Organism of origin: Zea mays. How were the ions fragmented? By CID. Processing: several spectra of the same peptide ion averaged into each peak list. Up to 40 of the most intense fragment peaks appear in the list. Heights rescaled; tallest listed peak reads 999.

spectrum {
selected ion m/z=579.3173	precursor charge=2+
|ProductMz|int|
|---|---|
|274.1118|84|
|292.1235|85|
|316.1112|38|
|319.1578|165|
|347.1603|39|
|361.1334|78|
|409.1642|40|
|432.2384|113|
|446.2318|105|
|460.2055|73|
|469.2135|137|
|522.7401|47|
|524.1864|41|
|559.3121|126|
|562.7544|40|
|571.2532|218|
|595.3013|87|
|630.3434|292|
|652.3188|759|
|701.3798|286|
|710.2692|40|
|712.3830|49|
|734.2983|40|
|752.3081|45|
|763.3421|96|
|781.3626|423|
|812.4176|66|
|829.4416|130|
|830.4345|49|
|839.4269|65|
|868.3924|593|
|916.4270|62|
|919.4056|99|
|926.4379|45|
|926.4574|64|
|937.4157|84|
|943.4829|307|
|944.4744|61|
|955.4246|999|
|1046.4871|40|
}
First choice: TLNQAALVGDR, high, 99%
PTMs: none
Formula: C48H84N16O17
Theoretical neutral mass: 1156.6200 Da
Matched intensity: 25%
Source protein: Alpha-copaene synthase (TPS8, Q29VN3)
Order not fixed by the main ion series: T1-L2, G9-R11
Labelled peaks:
347.1603  y3
446.2318  y4
559.3121  y5
630.3434  y6
701.3798  y7
712.3830  b7
812.4176  y8-NH3
829.4416  y8
830.4345  y8 isotope
926.4574  y9-NH3
943.4829  y9
944.4744  y9 isotope